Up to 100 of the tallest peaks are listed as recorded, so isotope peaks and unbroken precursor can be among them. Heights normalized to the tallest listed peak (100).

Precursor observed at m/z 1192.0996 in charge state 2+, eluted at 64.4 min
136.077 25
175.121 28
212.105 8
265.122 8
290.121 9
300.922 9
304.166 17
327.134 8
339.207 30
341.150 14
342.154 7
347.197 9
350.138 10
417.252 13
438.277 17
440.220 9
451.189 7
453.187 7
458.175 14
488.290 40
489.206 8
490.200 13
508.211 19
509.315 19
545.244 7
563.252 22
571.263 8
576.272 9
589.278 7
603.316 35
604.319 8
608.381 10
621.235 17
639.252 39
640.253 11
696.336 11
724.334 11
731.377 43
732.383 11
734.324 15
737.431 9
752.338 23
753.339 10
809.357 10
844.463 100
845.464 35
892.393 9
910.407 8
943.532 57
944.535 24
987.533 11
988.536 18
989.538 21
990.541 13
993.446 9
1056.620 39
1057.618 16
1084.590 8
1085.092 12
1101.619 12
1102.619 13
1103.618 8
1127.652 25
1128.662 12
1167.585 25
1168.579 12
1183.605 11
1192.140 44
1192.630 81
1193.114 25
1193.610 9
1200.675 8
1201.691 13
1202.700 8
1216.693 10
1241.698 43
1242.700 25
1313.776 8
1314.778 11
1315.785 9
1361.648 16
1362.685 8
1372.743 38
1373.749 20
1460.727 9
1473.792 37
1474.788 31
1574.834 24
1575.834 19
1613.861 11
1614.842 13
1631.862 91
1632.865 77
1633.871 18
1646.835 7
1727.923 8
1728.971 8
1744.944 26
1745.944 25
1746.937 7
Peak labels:
| m/z | ion |
|---|---|
| 175.121 | y1 |
| 304.166 | y2 |
| 417.252 | y3 |
| 488.290 | y4 |
| 603.316 | y5 |
| 731.377 | y6 |
| 844.463 | y7 |
| 943.532 | y8 |
| 1056.620 | y9 |
| 1127.652 | y10 |
| 1241.698 | y11 |
| 1372.743 | y12 |
| 1473.792 | y13 |
| 1574.834 | y14 |
| 1631.862 | y15 |
| 1744.944 | y16 |
| 350.138 | b3 |
| 451.189 | b4 |
| 508.211 | b5 |
| 639.252 | b6 |
| 752.338 | b7 |
| 809.357 | b8 |
| 910.407 | b9 |
| 1613.861 | y15-H2O |
| 1614.842 | y15-NH3 |
| 1727.923 | y16-NH3 |
| 490.200 | b5-H2O |
| 621.235 | b6-H2O |
| 734.324 | b7-H2O |
| 892.393 | b9-H2O |
| 993.446 | b10-H2O |
| 265.122 | int. YT |
| 290.121 | int. TGM |
| 453.187 | int. YTGM |
| 136.077 | Imm-Y |
| 604.319 | y5 isotope |
| 640.253 | b6 isotope |
| 732.383 | y6 isotope |
| 753.339 | b7 isotope |
| 845.464 | y7 isotope |
| 944.535 | y8 isotope |
| 1057.618 | y9 isotope |
| 1128.662 | y10 isotope |
| 1242.700 | y11 isotope |
| 1373.749 | y12 isotope |
| 1474.788 | y13 isotope |
| 1575.834 | y14 isotope |
| 1632.865 | y15 isotope |
| 1633.871 | y15 2nd isotope |
| 1745.944 | y16 isotope |
| 1746.937 | y16 2nd isotope |
ID: ADYTGMLGTTMNALVLQDALER
Certainty: 99%
Also possible: -
Error: +12.0 ppm; Observed mass: 2382.185 Da; Stretches of unproven order: A1-Y3

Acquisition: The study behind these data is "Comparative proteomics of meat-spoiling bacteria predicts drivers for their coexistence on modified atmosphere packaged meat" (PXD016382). Recorded for this sample: material: bacterial cells; medium: meat simulation medium; time: exponential growth phase. Cleaved with trypsin. Fragmentation by HCD; spectra measured on Q Exactive HF-X.